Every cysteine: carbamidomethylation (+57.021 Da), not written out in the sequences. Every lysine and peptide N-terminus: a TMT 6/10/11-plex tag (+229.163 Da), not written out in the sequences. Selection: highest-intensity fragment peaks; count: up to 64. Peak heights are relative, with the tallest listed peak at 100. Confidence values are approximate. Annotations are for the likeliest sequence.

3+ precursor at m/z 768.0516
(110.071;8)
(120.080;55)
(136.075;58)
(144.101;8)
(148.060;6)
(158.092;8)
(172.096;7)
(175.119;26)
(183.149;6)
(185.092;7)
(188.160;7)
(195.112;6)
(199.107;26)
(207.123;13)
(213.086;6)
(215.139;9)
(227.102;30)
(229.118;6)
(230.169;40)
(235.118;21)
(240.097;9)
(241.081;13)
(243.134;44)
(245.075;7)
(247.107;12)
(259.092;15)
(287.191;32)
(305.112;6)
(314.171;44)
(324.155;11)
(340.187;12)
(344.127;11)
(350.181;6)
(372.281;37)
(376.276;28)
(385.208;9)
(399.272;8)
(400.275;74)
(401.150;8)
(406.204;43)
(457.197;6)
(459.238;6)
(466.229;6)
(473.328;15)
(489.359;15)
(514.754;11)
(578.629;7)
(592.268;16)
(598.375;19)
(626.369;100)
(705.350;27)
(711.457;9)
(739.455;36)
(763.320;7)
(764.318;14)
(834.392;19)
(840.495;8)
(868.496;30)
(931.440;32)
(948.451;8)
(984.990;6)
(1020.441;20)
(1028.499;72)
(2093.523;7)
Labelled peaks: 175.119 [y1]; 406.204 [y4]; 592.268 [y6]; 705.350 [y7]; 834.392 [y8]; 931.440 [y9]; 466.229 [y9 2+]; 1028.499 [y10]; 514.754 [y10 2+]; 287.191 [b1]; 400.275 [b2]; 626.369 [b4]; 739.455 [b5]; 868.496 [b6]; 158.092 [y1-NH3]; 372.281 [a2]; 598.375 [a4]; 711.457 [a5]; 185.092 [int. DP-CO]; 195.112 [int. PP]; 199.107 [int. PE-CO]; 213.086 [int. DP]; 215.139 [int. EL-CO]; 227.102 [int. PE]; 243.134 [int. EL]; 314.171 [int. ELA]; 324.155 [int. PPE]; 340.187 [int. IPE]; 136.075 [imm(Y)]; 230.169 [whole tag]
Peptide candidates:
1) GIPELEQYDPPELADSSGR	99%
Modified residues: only the fixed ones | Chemical formula: C97[13C]4H157N24[15N]O36 | Monoisotopic mass: 2301.1328 Da | Precursor error: +0.1 ppm | Intensity explained: 70% | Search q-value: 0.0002 | Organism: Homo sapiens | Measured neutral mass: 2301.133 Da | Order taken from the database: P3-E4, Q7-D9, A14-D15, S16-G18

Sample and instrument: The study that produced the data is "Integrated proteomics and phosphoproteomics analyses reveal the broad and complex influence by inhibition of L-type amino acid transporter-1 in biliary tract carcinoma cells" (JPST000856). This sample is of Homo sapiens origin. Sample conditions: strain: KKU-213; material: biliary tract cancer cells; extract: whole proteome. Protein cleavage by trypsin. MS/MS acquired on Q Exactive.